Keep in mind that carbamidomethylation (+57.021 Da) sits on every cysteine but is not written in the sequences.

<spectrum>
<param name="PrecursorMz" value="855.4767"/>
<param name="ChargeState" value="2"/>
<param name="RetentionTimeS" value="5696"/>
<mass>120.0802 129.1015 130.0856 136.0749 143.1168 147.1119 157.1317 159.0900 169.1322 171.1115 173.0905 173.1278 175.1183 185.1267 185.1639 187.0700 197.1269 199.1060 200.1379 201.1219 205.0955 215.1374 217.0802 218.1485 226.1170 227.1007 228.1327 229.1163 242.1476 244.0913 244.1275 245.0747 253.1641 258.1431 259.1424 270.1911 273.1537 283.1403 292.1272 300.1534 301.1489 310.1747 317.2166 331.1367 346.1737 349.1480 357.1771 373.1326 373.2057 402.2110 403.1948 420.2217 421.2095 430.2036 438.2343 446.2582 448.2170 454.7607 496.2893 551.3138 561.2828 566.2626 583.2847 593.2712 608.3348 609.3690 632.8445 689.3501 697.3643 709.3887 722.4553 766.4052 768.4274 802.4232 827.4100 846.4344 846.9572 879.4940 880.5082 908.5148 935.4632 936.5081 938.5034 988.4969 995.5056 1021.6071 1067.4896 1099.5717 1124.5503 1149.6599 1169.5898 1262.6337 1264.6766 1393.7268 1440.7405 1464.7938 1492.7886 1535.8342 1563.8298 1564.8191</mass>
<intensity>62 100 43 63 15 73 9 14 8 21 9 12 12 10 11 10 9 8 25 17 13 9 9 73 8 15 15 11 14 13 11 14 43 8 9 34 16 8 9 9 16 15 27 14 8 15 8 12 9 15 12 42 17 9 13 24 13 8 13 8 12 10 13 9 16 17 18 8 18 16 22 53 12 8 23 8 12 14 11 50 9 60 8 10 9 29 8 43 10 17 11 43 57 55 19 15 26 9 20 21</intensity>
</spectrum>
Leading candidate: LRPEILGEIQDEVAK
Probability: 45%
Not ruled out: LRPEILGEIQEDVAK (confidence 30%)
The order of two neighbouring residues is in doubt.
Observed mass: 1708.939 Da
What each peak is (top candidate):
129.1015 y1-H2O
130.0856 y1-NH3
147.1119 y1
200.1379 y2-H2O
201.1219 y2-NH3
218.1485 y2
253.1641 b2-NH3
270.1911 b2
300.1534 internal-LGE
317.2166 y3
357.1771 internal-IQD
373.1326 internal-QDE
446.2582 y4
454.7607 b8++
496.2893 b4
561.2828 y5
609.3690 b5
632.8445 b11++
689.3501 y6
697.3643 b12++
722.4553 b6
802.4232 y7
846.9572 prec-NH3++
908.5148 b8
988.4969 y9
1021.6071 b9
1149.6599 b10
1264.6766 b11
1393.7268 b12
1440.7405 y13
1464.7938 a13
1492.7886 b13
1535.8342 a14
1563.8298 b14

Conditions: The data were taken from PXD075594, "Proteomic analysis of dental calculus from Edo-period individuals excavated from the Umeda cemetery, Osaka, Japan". Recorded for this sample: organism: Homo sapiens; material: dental calculus (archaeological). Digestion of the proteins employed trypsin. The instrument was Q Exactive Plus, and the fragmentation method was HCD.